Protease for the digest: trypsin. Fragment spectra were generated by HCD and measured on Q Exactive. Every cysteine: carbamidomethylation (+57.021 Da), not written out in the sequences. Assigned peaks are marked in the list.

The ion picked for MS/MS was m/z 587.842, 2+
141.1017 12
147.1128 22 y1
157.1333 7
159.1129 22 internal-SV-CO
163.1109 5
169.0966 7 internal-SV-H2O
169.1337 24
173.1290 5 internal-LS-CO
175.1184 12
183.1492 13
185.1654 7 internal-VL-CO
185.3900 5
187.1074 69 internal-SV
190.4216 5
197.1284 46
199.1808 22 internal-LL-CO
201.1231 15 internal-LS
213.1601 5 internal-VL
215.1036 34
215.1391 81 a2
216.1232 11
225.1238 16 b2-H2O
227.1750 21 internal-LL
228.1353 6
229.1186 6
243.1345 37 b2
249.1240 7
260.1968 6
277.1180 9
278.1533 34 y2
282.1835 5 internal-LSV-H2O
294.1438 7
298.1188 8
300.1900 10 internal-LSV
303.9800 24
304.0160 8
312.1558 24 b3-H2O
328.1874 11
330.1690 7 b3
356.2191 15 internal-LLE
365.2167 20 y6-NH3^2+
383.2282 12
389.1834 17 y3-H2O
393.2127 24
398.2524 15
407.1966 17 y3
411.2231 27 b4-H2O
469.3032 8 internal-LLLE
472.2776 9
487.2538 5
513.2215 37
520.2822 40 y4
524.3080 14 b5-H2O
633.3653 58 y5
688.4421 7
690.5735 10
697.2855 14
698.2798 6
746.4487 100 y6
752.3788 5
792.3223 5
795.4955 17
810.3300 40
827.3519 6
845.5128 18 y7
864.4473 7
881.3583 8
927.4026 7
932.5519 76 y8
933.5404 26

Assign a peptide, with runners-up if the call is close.
ELSVLLLEMK (confidence 0.99)

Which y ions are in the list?
y1, y2, y3, y4, y5, y6, y7 and y8.

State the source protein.
Golgin B1 (GOLGB1, A0AAA9SMB5), residues 567 to 576.